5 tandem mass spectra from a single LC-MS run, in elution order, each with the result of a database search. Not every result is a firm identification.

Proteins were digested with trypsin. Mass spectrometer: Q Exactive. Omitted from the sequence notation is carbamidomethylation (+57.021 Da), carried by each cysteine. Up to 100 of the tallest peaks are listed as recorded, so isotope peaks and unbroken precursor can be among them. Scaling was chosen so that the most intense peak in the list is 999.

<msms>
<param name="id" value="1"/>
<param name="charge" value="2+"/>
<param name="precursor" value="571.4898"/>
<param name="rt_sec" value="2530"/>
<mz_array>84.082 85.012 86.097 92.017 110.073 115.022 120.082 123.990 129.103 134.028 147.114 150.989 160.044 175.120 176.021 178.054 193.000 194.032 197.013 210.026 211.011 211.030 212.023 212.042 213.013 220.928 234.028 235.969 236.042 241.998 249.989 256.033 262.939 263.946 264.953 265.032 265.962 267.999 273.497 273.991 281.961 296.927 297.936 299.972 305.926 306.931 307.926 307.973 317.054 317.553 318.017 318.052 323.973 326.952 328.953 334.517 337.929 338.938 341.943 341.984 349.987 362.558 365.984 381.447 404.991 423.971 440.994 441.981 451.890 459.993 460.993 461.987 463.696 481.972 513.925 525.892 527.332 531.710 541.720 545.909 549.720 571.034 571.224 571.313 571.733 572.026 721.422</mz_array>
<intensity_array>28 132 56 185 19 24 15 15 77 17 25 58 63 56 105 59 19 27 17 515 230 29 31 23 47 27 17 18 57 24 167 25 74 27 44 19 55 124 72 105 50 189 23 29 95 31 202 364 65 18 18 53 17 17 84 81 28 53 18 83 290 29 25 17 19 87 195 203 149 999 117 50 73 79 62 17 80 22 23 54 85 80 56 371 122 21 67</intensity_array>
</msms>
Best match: no confident match

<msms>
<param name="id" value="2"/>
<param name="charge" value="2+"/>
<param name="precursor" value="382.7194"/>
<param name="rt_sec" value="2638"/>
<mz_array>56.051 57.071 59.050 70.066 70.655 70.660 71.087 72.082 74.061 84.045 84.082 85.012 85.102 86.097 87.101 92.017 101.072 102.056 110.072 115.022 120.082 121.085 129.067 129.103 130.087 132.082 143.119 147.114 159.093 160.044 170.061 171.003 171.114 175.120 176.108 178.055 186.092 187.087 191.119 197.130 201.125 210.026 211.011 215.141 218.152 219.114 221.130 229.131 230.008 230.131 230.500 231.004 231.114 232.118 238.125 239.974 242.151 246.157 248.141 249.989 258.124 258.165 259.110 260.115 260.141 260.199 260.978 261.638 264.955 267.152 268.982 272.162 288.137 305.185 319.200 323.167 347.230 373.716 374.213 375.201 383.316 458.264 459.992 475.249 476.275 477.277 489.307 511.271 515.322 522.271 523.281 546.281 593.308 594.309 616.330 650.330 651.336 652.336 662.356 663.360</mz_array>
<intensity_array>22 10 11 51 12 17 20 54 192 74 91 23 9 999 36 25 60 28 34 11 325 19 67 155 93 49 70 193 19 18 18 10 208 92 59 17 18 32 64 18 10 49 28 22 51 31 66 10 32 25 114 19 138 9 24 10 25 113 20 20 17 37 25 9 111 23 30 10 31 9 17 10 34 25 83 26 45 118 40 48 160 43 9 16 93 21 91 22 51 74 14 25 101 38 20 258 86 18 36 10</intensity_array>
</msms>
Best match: QFGLTAK (confidence 0.60)
Assignments: y_1 at 147.114 | y_2 at 218.152 | y_3 at 319.200 | y_5 at 489.307 | y_1-H2O at 129.103 | y_1-NH3 at 130.087 | y_2-NH3 at 201.125 | b_2-H2O at 258.124 | b_2-NH3 at 259.110 | a_1 at 101.072 | a_2 at 248.141 | precursor-H2O++ at 373.716 | internal-GLT at 272.162 | Imm-T at 74.061 | Imm-Q-NH3 at 84.045 | Imm-K-NH3 at 84.082 | Imm-L/I at 86.097 | Imm-F at 120.082 | Imm-L/I 13C at 87.101 | Imm-F 13C at 121.085 | b_2-NH3 13C at 260.115
Likely interfering peptide: LGAFEAR (2+, m/z 382.21): b_2 at 171.114 | y_1 at 175.120 | b_3 at 242.151 | y_2 at 246.157 | y_3 at 375.201 | y_4 at 522.271 | y_5 at 593.308 | y_6 at 650.330

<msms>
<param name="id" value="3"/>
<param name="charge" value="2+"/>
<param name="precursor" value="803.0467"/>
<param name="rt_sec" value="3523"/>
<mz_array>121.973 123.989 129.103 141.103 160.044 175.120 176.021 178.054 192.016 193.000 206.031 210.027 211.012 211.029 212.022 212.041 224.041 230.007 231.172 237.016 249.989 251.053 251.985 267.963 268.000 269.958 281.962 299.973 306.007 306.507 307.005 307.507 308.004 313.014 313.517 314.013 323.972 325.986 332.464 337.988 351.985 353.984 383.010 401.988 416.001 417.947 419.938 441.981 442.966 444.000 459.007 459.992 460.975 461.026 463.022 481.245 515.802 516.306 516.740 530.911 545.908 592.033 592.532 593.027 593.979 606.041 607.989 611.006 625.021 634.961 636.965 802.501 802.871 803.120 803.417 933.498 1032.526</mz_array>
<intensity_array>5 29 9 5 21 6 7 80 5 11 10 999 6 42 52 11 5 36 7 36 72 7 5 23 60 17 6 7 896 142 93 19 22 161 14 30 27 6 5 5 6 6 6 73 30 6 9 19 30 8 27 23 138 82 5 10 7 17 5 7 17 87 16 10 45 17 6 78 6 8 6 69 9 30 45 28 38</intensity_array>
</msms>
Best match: unassigned

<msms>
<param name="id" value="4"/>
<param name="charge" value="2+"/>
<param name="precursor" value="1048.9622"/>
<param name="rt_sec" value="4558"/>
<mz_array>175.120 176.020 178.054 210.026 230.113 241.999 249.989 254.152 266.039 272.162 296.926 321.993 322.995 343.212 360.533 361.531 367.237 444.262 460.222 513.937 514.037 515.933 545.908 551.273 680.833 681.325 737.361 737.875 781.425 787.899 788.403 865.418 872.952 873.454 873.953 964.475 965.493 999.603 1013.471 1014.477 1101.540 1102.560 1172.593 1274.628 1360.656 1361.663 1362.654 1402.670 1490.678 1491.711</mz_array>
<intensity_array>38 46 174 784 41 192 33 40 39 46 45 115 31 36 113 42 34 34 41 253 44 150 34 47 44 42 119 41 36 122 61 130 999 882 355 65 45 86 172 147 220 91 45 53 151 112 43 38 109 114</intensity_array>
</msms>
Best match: unknown

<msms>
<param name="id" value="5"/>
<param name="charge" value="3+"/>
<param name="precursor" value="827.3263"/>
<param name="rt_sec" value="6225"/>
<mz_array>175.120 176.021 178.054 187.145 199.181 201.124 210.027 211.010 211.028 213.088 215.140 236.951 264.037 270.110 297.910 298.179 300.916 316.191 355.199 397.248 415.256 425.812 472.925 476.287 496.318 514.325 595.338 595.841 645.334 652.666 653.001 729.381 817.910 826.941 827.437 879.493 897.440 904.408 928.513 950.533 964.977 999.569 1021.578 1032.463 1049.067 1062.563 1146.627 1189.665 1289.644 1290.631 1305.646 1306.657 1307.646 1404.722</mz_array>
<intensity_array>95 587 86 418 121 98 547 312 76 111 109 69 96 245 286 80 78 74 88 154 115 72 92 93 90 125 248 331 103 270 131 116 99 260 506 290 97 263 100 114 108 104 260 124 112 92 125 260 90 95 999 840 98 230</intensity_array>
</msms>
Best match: unidentified